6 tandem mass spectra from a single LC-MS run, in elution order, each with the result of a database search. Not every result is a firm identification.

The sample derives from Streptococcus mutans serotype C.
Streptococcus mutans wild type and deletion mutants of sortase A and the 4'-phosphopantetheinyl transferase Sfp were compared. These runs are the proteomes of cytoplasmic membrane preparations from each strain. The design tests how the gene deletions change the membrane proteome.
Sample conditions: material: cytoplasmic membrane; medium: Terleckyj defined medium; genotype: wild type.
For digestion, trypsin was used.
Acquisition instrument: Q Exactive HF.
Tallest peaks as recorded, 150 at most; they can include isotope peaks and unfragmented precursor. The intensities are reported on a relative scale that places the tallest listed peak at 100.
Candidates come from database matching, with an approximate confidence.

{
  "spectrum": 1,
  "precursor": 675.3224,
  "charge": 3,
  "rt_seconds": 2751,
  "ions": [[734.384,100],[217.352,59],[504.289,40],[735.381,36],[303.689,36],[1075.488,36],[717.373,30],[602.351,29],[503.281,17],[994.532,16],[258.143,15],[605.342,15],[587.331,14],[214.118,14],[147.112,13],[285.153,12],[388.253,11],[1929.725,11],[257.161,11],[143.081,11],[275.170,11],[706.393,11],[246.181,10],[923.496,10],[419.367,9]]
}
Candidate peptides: {"RISFTESQDDQDVDLQK": "near certain"}
Error: -2.0 ppm | Stretches of unproven order: R1-F4, S7-Q8, D9-Q11
Fragment annotation:
y1	147.112
y2-H2O	257.161
y2-NH3	258.143
y2	275.170
y3	388.253
y4	503.281
b4	504.289
b5-H2O	587.331
y5	602.351
b5	605.342
y6	717.373
b6	734.384
b6 isotope	735.381
y9	1075.488

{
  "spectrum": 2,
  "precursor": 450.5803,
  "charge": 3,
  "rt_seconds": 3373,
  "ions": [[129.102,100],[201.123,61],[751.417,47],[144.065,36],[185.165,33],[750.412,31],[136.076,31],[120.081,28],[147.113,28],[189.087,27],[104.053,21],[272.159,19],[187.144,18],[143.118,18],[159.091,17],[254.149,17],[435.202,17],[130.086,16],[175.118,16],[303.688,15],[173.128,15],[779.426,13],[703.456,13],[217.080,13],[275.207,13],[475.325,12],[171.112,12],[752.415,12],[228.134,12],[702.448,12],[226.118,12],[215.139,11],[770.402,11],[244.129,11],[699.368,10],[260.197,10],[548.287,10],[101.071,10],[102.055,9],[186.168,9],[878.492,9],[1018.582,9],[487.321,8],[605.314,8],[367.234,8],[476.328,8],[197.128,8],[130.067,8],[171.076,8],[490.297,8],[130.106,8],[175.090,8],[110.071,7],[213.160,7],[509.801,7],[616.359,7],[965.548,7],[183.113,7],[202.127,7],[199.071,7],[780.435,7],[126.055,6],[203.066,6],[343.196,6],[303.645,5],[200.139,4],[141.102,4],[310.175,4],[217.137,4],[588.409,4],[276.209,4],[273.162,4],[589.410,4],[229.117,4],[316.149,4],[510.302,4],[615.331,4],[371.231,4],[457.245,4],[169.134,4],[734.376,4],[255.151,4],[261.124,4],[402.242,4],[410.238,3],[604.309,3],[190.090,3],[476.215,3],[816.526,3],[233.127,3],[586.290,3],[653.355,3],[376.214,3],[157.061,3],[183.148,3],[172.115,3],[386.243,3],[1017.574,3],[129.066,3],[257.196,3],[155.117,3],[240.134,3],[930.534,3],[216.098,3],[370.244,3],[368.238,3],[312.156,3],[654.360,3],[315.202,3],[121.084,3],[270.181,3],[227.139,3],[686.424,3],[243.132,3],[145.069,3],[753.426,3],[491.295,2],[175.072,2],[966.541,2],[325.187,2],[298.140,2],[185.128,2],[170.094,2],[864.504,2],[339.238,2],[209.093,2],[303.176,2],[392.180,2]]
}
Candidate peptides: {"DLDKVYEVQLK": "near certain"}
Error: -3.5 ppm | Stretches of unproven order: D1-L2, D3-K4, V8-Q9
Fragment annotation:
imm(Q)	101.071
imm(E)	102.055
y1-H2O	129.102
y1-NH3	130.086
y1-H2O isotope	130.106
imm(Y)	136.076
y1	147.113
a2	201.123
a2 isotope	202.127
b2	229.117
y2	260.197
a3	316.149
y3-H2O	370.244
y3-NH3	371.231
y4	487.321
y5	616.359
b6	734.376
y6	779.426
y6 isotope	780.435
y7	878.492

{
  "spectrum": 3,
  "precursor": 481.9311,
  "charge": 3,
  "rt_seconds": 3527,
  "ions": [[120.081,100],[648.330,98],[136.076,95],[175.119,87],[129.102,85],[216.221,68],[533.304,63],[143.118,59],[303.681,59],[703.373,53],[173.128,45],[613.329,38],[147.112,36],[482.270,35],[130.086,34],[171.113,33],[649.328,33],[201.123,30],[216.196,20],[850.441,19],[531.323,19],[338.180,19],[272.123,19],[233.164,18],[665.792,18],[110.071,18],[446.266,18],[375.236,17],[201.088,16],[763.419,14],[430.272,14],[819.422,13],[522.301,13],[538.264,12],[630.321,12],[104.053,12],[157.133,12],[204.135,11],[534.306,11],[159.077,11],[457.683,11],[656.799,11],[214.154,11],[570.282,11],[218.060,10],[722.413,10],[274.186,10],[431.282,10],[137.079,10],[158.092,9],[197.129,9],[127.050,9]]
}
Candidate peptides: {"QIAEAIGIDSATVR": "very likely"}
Error: -1.0 ppm | Stretches of unproven order: Q1-I8
Fragment annotation:
y1-NH3	158.092
y1	175.119
a2	214.154
AEA internal	272.123
y2	274.186
y3	375.236
y4	446.266
y5	533.304
y5 isotope	534.306
y6-H2O	630.321
y6	648.330
y6 isotope	649.328

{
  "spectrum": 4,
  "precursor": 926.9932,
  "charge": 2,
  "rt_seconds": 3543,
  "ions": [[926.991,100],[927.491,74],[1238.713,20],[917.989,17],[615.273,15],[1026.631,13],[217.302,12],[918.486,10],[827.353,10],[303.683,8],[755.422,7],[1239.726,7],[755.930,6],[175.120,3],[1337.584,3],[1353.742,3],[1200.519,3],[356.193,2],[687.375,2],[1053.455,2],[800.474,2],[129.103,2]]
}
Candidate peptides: {"EVDRDPDLLIVSQPTR": "very likely"}
Error: +1.5 ppm | Stretches of unproven order: E1-D3, P6-D7, V11-T15
Fragment annotation:
y1	175.120
y3-NH3	356.193
b5	615.273
y6	687.375
y13++	755.422
y13++ isotope	755.930
y7	800.474
b7	827.353
parent-H2O++	917.989
parent-H2O++ isotope	918.486
parent++	926.991
parent++ isotope	927.491
y9	1026.631
y11	1238.713
y11 isotope	1239.726
y12	1353.742

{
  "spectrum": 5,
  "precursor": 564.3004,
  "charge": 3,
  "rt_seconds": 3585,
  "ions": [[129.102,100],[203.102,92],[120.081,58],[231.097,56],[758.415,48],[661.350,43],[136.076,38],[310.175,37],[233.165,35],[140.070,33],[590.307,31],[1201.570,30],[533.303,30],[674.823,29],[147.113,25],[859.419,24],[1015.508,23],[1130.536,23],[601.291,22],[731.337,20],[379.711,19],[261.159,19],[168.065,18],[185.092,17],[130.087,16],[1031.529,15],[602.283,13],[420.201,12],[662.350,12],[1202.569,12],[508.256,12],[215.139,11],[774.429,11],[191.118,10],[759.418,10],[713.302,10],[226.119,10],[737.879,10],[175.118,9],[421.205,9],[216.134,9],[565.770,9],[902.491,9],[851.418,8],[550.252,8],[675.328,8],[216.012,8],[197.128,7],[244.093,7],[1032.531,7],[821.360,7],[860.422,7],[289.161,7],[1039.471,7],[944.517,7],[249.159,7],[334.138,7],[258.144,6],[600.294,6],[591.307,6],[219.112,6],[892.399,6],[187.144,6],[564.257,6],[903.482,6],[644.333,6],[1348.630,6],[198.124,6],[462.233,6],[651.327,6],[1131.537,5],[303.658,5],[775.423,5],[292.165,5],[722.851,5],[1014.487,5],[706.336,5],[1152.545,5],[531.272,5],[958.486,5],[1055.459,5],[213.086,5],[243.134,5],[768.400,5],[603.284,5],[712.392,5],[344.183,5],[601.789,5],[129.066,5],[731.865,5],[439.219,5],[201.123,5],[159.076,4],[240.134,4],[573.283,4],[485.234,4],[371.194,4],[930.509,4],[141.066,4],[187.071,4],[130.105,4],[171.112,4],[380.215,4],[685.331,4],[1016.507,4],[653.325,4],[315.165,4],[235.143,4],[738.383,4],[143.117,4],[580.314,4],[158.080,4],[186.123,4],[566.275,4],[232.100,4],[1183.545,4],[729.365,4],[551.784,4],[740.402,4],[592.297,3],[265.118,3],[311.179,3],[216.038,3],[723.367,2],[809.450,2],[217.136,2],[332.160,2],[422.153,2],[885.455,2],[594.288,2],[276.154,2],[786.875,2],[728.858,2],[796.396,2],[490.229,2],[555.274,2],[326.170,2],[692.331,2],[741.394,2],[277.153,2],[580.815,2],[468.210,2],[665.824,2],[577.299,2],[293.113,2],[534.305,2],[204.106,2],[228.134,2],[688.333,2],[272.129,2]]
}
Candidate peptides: {"GAENLYVSVPQGTTVR": "very likely"}
Error: +6.4 ppm | Stretches of unproven order: G1-A2, E3-L5, Y6-V7, S8-V9, P10-Q11, G12-V15
Fragment annotation:
b2	129.066
imm(Y)	136.076
y1	175.118
y7-NH3++	371.194
y7++	379.711
y7++ isotope	380.215
b5-NH3	468.210
b5	485.234
y5	533.303
y5 isotope	534.305
y6-NH3	644.333
y7-H2O	740.402
y7-NH3	741.394
y7	758.415
y7 isotope	759.418
y9	944.517
Likely also present: TELFADGVKEYEYK [z=3] - y1 147.113, b2 231.097, y2 310.175, b3 344.183, y3 439.219, y4 602.283, y6 859.419, y7 958.486, y8 1015.508, y9 1130.536, y10 1201.570

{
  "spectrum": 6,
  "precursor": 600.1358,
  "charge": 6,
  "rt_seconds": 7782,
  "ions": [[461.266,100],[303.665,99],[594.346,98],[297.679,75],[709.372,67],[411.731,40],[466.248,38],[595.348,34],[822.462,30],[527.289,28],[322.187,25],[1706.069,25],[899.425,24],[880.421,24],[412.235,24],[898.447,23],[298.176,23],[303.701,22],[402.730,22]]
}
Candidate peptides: {"ALHDNFSIKEGLMTTIHAYTGDQMVLDGPHRK": "toss-up"}
Fragment annotation:
y5++	297.679
b3	322.187
y7-H2O++	402.730
y7++	411.731
y7++ isotope	412.235
y8++	461.266
y5	594.346
y5 isotope	595.348
y6	709.372
y7	822.462
b8-H2O	880.421
b8	898.447